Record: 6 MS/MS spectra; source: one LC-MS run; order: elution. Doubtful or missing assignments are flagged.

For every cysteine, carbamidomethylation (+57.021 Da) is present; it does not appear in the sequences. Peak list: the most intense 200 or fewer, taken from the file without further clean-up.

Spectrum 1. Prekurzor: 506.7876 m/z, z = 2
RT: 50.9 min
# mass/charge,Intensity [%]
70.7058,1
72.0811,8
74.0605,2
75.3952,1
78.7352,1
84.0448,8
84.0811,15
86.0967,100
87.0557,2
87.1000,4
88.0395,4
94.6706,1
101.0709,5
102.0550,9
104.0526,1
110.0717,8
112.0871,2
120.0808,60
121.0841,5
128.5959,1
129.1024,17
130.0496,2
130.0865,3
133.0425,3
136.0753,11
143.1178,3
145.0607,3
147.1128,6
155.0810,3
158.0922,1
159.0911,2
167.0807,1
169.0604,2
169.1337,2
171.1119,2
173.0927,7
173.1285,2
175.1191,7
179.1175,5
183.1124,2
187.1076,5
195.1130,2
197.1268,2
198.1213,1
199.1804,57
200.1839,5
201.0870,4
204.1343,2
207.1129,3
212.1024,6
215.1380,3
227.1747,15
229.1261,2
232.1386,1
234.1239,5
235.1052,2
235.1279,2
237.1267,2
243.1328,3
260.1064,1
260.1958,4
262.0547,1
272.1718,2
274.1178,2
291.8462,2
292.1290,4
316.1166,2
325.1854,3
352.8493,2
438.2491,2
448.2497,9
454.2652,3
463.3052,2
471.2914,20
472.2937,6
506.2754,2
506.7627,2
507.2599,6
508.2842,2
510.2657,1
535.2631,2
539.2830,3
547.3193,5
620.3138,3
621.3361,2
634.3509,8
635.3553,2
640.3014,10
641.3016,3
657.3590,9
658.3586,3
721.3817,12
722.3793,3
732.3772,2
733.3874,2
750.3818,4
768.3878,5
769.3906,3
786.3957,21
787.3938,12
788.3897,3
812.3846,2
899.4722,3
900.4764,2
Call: IIEGEPNLK (0.90)
Theoretical neutral mass: 1011.5601 Da
Assignments: 84.0448 [immonium E-H2O] | 84.0811 [immonium K-NH3] | 86.0967 [immonium L/I] | 87.0557 [immonium N] | 87.1000 [immonium L/I+i] | 102.0550 [immonium E] | 129.1024 [y1-H2O] | 130.0865 [y1-NH3] | 147.1128 [y1] | 199.1804 [a2] | 200.1839 [a2+i] | 212.1024 [internal PN] | 215.1380 [internal IE-CO] | 227.1747 [b2] | 243.1328 [internal IE] | 260.1958 [y2] | 325.1854 [internal PNL] | 454.2652 [y4-NH3] | 471.2914 [y4] | 472.2937 [y4+i] | 657.3590 [y6] | 658.3586 [y6+i] | 768.3878 [y7-H2O] | 769.3906 [y7-H2O+i] | 786.3957 [y7] | 787.3938 [y7+i] | 899.4722 [y8] | 900.4764 [y8+i]

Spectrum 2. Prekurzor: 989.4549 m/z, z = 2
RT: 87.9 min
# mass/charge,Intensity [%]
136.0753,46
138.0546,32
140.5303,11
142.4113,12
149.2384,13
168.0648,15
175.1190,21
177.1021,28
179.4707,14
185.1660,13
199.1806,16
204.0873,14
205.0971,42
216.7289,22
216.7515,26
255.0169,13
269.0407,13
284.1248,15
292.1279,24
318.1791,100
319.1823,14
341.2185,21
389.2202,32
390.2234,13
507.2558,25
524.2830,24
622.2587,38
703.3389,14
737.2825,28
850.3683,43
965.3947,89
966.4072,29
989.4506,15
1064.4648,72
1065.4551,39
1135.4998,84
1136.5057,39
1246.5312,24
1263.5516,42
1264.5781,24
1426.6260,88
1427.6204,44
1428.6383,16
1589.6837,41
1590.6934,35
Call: GFLAYYQAVDLDECASR (0.99)
Theoretical neutral mass: 1976.8938 Da
Assignments: 136.0753 [immonium Y] | 175.1190 [y1] | 177.1021 [a2] | 205.0971 [b2] | 292.1279 [internal YQ] | 318.1791 [b3] | 319.1823 [b3+i] | 389.2202 [b4] | 390.2234 [b4+i] | 622.2587 [y5] | 737.2825 [y6] | 850.3683 [y7] | 965.3947 [y8] | 989.4506 [prec^2] | 1064.4648 [y9] | 1135.4998 [y10] | 1136.5057 [y10+i] | 1246.5312 [y11-NH3] | 1263.5516 [y11] | 1426.6260 [y12] | 1427.6204 [y12+i] | 1589.6837 [y13] | 1590.6934 [y13+i]

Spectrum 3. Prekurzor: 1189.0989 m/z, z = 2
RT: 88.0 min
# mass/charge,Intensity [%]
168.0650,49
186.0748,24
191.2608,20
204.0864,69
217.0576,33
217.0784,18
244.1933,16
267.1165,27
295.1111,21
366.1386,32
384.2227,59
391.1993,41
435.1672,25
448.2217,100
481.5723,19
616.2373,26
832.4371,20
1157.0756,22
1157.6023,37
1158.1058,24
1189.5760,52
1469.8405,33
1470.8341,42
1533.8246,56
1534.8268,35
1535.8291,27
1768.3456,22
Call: MYYSAVEPTKDIFTGLIGPM[Oxidation]K (0.90)
Theoretical neutral mass: 2376.1745 Da
Assignments: 267.1165 [a2] | 295.1111 [b2] | 384.2227 [y4-CH4SO] | 391.1993 [y3] | 448.2217 [y4] | 616.2373 [b5] | 1533.8246 [y14] | 1534.8268 [y14+i] | 1535.8291 [y14+2i]

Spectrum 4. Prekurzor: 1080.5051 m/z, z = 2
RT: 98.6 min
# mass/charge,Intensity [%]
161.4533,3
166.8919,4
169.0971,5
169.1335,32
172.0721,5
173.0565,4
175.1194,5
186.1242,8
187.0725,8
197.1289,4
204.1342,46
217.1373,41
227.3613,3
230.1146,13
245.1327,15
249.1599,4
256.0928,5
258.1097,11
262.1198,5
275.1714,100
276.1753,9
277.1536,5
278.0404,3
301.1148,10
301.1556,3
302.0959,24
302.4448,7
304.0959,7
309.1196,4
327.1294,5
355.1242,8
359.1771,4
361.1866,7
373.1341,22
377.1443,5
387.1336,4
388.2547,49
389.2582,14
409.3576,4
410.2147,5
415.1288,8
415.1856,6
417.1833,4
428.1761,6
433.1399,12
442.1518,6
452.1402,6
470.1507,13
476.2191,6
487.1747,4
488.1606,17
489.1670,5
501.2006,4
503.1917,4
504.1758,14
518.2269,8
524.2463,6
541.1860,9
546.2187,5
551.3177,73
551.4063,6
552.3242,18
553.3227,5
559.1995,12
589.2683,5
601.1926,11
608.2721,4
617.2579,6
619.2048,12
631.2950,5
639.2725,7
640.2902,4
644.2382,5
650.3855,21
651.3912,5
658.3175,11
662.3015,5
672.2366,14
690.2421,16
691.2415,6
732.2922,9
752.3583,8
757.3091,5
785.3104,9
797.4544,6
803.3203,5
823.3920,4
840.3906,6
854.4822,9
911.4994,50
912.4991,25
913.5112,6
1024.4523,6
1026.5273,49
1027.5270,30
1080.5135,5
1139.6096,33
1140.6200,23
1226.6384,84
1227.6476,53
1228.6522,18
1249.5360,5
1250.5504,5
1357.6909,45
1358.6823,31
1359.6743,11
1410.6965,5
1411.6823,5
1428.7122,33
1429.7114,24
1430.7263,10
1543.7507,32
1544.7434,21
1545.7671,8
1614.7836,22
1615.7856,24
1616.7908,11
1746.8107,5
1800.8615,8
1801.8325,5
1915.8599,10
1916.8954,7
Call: no confident match

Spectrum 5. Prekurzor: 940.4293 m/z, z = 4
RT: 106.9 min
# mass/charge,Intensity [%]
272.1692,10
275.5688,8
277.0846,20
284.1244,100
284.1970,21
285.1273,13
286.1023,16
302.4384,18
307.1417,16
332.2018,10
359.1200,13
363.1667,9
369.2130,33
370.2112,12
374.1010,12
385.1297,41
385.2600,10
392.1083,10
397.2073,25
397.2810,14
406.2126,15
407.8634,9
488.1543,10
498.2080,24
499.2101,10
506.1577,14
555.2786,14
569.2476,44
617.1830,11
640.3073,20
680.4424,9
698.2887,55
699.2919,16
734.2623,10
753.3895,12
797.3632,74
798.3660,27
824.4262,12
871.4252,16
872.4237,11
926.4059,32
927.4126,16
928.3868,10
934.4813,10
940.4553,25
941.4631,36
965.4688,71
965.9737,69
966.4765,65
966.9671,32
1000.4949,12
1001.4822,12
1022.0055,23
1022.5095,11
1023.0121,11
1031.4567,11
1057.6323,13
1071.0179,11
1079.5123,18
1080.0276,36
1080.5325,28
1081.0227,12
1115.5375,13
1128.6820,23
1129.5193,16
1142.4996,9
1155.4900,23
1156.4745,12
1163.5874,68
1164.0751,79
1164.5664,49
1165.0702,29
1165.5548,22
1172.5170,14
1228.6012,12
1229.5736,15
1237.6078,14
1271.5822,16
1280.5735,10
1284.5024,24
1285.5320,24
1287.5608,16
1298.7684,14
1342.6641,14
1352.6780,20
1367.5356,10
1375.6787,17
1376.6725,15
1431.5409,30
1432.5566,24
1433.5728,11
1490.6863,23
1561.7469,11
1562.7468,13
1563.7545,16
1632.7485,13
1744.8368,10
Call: no peptide assigned

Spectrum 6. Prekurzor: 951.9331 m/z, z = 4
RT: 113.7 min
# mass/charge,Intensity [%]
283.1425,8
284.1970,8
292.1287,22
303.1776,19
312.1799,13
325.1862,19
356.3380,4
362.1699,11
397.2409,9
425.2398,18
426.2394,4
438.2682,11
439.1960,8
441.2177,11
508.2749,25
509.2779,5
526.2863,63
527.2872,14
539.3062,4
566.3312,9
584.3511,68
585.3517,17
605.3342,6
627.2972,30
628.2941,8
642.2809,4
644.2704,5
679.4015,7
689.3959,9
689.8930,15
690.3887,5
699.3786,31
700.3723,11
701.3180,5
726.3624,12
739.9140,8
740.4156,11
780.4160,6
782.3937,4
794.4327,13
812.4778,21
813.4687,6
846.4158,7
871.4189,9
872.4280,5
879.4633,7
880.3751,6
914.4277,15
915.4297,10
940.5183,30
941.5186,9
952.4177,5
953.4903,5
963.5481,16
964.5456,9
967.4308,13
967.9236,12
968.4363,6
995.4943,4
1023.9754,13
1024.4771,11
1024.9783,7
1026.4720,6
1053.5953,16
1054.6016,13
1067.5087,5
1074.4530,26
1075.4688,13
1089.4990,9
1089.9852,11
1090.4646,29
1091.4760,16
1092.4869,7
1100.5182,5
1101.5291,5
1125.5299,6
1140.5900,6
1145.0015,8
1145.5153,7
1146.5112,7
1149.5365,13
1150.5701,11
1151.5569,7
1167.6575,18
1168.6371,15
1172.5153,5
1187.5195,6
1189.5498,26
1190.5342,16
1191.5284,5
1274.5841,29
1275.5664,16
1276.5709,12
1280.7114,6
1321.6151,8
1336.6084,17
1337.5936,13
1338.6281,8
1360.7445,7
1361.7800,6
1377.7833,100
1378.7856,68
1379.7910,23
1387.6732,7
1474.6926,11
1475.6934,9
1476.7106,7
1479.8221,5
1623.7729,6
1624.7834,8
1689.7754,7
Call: VKDM[Oxidation]ENLEDVFYQMIDESQSLSLCGMVWEHR (0.99)
Theoretical neutral mass: 3803.6940 Da
Assignments: 312.1799 [y2] | 325.1862 [b3-H2O] | 362.1699 [internal DVF] | 439.1960 [internal FYQ] | 441.2177 [y3] | 627.2972 [y4] | 726.3624 [y5] | 846.4158 [b7] | 914.4277 [y7] | 915.4297 [y7+i] | 967.4308 [y16^2] | 1023.9754 [y17^2] | 1024.4771 [y17^2+i] | 1024.9783 [y17^2+2i] | 1026.4720 [b9-CH4SO] | 1074.4530 [y8] | 1089.4990 [y18^2] | 1090.4646 [b9] | 1091.4760 [b9+i] | 1092.4869 [b9+2i] | 1145.0015 [y19-NH3^2] | 1172.5153 [b10-NH3] | 1189.5498 [b10] | 1274.5841 [y10] | 1336.6084 [b11] | 1387.6732 [y11] | 1474.6926 [y12] | 1475.6934 [y12+i] | 1689.7754 [y14]

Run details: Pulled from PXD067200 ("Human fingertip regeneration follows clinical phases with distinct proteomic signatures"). Sample origin: Homo sapiens. Sample conditions: material: wound fluid; clinical group: fingertip amputation wound; treatment: silicone finger cap. The proteins underwent trypsin digestion. Measurements were performed with Q Exactive HF as the instrument.